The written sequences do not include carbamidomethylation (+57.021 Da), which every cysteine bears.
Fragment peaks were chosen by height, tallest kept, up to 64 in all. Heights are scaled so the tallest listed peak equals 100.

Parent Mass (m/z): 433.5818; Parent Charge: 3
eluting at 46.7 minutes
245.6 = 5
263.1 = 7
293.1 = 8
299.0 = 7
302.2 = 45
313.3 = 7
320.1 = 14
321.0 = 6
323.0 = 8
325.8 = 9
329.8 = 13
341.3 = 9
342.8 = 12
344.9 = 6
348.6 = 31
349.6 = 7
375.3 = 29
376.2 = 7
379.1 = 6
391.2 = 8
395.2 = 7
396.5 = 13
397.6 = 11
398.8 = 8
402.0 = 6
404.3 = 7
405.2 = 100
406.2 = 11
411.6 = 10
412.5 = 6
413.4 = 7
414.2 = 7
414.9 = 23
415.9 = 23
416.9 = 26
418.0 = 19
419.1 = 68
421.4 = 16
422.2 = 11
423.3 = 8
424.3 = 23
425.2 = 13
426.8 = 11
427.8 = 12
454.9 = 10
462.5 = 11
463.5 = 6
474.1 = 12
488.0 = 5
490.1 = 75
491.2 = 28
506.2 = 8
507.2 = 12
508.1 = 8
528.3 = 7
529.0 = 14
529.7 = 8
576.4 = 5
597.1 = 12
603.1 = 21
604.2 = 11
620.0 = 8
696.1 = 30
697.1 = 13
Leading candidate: KIPEEVLDSIR (98%)
PTMs: none
Molecular formula: C57H99N15O19
Theoretical neutral mass: 1297.7242 Da
Precursor error: -0.5 ppm
Share of listed intensity explained: 39%
Bond coverage: 5 of 10
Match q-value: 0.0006
Measured neutral mass: 1297.724 Da
Residues the ladder does not order: K1-E5, I10-R11
Explained peaks: 299.0 -> b5^2+, 302.2 -> y5^2+, 348.6 -> b6^2+, 405.2 -> b7^2+, 462.5 -> b8^2+, 490.1 -> y4, 491.2 -> y4 M+1, 506.2 -> b9^2+, 597.1 -> b5, 603.1 -> y5, 604.2 -> y5 M+1, 696.1 -> b6, 697.1 -> b6 M+1

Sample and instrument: Cleavage enzyme: trypsin. Method used for fragmentation: CID. MS2 resolution: low (0.5 m/z tolerance).